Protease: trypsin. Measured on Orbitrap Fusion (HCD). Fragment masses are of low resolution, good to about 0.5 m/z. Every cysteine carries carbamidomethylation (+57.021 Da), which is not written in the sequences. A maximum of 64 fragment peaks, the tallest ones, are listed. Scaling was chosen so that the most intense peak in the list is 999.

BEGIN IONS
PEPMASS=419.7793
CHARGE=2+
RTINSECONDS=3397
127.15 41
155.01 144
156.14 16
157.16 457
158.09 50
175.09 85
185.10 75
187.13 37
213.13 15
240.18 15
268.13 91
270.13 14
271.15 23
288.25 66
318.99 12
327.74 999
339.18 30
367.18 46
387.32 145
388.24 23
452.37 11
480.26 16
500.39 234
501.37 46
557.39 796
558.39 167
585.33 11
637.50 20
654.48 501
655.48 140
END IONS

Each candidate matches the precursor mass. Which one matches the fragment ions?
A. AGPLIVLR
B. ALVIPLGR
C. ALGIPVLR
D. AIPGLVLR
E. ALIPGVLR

D; AIPGLVLR. Looking at matched b and y ions, we get 6 for A, 4 for B, 7 for C, 10 for D and 8 for E.

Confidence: high
Labelled peaks: 175.09 is y1; 288.25 is y2; 387.32 is y3; 500.39 is y4; 557.39 is y5; 654.48 is y6; 327.74 is y6++; 185.10 is b2; 339.18 is b4; 452.37 is b5; 271.15 is y2-NH3; 637.50 is y6-NH3; 157.16 is a2; 388.24 is y3 13C; 501.37 is y4 13C; 558.39 is y5 13C; 655.48 is y6 13C